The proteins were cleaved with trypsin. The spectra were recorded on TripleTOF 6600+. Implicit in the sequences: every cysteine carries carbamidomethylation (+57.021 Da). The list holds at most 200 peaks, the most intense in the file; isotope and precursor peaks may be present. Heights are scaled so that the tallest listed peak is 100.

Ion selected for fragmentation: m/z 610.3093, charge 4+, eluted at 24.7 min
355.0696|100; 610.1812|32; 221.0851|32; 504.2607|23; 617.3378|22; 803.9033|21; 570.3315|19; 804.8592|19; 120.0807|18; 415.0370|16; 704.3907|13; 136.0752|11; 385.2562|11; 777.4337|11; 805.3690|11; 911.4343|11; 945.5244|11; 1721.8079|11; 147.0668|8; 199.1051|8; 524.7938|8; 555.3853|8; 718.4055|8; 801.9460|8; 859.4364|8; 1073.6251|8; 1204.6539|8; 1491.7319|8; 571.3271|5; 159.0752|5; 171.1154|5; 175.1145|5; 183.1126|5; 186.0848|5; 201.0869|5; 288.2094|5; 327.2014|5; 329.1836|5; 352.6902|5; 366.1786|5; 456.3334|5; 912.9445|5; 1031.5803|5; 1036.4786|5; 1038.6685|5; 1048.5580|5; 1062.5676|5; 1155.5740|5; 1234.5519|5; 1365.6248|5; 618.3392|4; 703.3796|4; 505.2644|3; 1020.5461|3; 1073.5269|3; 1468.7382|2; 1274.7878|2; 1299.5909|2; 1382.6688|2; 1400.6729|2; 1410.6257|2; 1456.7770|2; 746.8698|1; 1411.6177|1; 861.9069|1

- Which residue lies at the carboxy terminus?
  That is arginine (R).

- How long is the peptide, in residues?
  Residue count: 21.

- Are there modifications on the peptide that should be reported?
  Nope.

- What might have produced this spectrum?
  RPSYLSQDSAEMKDIFGQPIR [almost certain, 99%]

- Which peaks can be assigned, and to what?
  504.26 [b(4)] | 617.34 [b(5)] | 803.90 [y(14)++] | 570.33 [y(5)] | 804.86 [b(14)++] | 120.08 [Imm-F] | 136.08 [Imm-Y] | 385.26 [y(3)] | 911.43 [y(16)++] | 945.52 [y(8)] | 1721.81 [b(15)] | 1073.63 [y(9)] | 1204.65 [y(10)] | 329.18 [internal LSQ] | 352.69 [b(6)++] | 1234.55 [b(11)] | 1365.62 [b(12)] | 618.34 [b(5) 13C] | 505.26 [b(4) 13C]